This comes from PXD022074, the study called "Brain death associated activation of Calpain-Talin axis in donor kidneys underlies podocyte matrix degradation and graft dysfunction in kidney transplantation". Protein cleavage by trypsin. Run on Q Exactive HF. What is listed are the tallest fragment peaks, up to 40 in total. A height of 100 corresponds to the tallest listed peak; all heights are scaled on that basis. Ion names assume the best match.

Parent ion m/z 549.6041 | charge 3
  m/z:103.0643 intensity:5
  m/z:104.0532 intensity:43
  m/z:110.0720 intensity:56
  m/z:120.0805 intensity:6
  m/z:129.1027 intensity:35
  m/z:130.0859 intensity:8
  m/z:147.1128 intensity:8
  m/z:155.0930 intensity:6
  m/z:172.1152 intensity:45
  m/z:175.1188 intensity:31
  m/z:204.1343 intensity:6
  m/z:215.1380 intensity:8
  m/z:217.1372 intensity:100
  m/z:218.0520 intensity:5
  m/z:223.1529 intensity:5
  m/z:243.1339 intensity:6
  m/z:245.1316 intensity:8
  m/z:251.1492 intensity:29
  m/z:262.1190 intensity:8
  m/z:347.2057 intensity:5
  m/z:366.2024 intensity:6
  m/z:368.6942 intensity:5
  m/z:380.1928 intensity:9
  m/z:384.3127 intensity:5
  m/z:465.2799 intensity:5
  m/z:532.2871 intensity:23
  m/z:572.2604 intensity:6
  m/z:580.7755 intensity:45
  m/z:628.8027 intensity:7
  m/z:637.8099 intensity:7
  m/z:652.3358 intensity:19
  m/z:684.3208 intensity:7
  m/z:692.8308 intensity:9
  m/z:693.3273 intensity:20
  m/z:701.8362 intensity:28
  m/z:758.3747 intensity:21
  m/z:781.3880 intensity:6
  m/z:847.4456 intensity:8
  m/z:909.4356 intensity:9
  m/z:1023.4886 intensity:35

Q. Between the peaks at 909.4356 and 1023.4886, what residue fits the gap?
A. Observed difference: 114.0530. Matching residue: asparagine (N). Residue mass: 114.0429.

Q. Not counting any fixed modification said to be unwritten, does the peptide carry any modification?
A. No.

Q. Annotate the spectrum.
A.
- 147.1128: y1 +K
- 204.1343: y2 +G
- 652.3358: y5 +YRE
- 781.3880: y6 +E
- 909.4356: y7 +Q
- 1023.4886: y8 +N
- 580.7755: y9 2+ +H
- 701.8362: y11 2+ +EL
- 758.3747: y12 2+ +I
- 245.1316: b2 +MI
- 129.1027: y1-H2O
- 130.0859: y1-NH3
- 572.2604: y9-NH3 2+
- 628.8027: y10-NH3 2+
- 692.8308: y11-H2O 2+
- 693.3273: y11-NH3 2+
- 217.1372: a2
- 215.1380: int. IE-CO
- 223.1529: int. LH-CO
- 243.1339: int. IE
- 251.1492: int. LH
- 380.1928: int. ELH
- 104.0532: M immonium
- 110.0720: H immonium

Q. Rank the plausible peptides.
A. MIELHNQEYREGK - 99%

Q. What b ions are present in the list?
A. b2.

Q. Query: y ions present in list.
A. y1, y2, y5, y6, y7, y8, y9, y11 and y12.